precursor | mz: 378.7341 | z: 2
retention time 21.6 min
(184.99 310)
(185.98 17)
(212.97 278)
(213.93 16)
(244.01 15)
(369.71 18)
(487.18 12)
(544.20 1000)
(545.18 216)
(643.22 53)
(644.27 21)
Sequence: IVGGSVPK
Confidence: 99%
Next best: -
Modifications: none; Formula: C34H61N9O10; Calculated monoisotopic mass: 755.4541 Da; Precursor error: -0.6 ppm; Share of listed intensity explained: 97%; Cleavages seen: 4 of 7; Precursor neutral mass: 755.454 Da; Order not shown by the fragments: G4-V6, P7-K8
Assignments:
544.20  y6
184.99  a2
212.97  b2
545.18  y6 iso1
643.22  y7
644.27  y7 iso1
244.01  y2
487.18  y5

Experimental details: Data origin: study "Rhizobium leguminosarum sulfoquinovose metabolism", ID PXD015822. The specimen is from Rhizobium cf. leguminosarum. Recorded for this sample: material: whole cell lysate; treatment: sulfoquinovose. Proteins were proteolysed with trypsin. Recorded with CID fragmentation (instrument: LTQ Orbitrap Elite). Low-resolution MS/MS; allow 0.5 m/z on fragment masses.